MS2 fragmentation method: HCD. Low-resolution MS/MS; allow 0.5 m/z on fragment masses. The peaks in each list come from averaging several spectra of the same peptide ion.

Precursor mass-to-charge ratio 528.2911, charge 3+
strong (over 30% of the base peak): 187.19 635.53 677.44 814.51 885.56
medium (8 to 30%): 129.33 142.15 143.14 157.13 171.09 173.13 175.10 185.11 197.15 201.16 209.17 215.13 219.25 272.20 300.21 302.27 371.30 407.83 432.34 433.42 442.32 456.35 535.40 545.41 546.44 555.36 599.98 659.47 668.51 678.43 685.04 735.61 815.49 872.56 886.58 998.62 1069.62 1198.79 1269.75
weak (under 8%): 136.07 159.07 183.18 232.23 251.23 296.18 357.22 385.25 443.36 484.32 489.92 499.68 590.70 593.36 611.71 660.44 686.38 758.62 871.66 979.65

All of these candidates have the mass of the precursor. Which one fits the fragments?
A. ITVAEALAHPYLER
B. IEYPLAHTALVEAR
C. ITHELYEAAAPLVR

The peptide is ITVAEALAHPYLER (A).

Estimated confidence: 0.99
Fragment assignments:
- 136.07: immonium Y
- 157.13: y1-H2O
- 175.10: y1
- 187.19: a2
- 197.15: b2-H2O
- 209.17: y3++
- 215.13: b2
- 407.83: y6++
- 535.40: y9++
- 599.98: y10++
- 635.53: y11++
- 659.47: y5-H2O
- 677.44: y5
- 678.43: y5 isotope
- 685.04: y12++
- 735.61: y13++
- 814.51: y6
- 815.49: y6 isotope
- 885.56: y7
- 886.58: y7 isotope
- 998.62: y8
- 1069.62: y9
- 1198.79: y10
- 1269.75: y11